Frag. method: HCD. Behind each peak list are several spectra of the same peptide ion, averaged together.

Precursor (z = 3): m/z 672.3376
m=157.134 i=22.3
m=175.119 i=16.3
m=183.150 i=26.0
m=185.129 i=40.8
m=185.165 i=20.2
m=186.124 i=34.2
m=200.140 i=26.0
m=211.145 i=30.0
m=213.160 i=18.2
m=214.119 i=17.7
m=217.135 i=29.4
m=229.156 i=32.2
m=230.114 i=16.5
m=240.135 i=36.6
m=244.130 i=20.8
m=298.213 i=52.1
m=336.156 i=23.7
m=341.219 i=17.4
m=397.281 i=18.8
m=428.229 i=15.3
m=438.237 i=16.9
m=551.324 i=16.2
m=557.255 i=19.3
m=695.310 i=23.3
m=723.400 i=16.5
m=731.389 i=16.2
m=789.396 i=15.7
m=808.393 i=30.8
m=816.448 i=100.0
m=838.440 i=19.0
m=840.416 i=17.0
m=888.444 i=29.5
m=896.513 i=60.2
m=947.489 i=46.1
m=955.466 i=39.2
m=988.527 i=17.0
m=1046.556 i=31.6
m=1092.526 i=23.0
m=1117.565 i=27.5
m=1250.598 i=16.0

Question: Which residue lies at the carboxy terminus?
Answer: Residue: arginine (R).

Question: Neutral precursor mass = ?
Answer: The neutral mass is 2013.991 Da, from (m/z − 1.00728) × 3.

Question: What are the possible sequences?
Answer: E(pyro)KPTDVLSAHFINEYNR 0.99

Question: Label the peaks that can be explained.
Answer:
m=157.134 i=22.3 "?"
m=175.119 i=16.3 "y1+"
m=183.150 i=26.0 "?"
m=185.129 i=40.8 "?"
m=185.165 i=20.2 "?"
m=186.124 i=34.2 "?"
m=200.140 i=26.0 "?"
m=211.145 i=30.0 "?"
m=213.160 i=18.2 "?"
m=214.119 i=17.7 "?"
m=217.135 i=29.4 "?"
m=229.156 i=32.2 "?"
m=230.114 i=16.5 "?"
m=240.135 i=36.6 "b2+"
m=244.130 i=20.8 "?"
m=298.213 i=52.1 "?"
m=336.156 i=23.7 "?"
m=341.219 i=17.4 "?"
m=397.281 i=18.8 "?"
m=428.229 i=15.3 "?"
m=438.237 i=16.9 "b4+"
m=551.324 i=16.2 "?"
m=557.255 i=19.3 "?"
m=695.310 i=23.3 "y5+"
m=723.400 i=16.5 "?"
m=731.389 i=16.2 "?"
m=789.396 i=15.7 "y13++"
m=808.393 i=30.8 "y6+"
m=816.448 i=100.0 "?"
m=838.440 i=19.0 "?"
m=840.416 i=17.0 "?"
m=888.444 i=29.5 "y15++"
m=896.513 i=60.2 "?"
m=947.489 i=46.1 "?"
m=955.466 i=39.2 "y7+"
m=988.527 i=17.0 "?"
m=1046.556 i=31.6 "?"
m=1092.526 i=23.0 "y8+"
m=1117.565 i=27.5 "?"
m=1250.598 i=16.0 "y10+"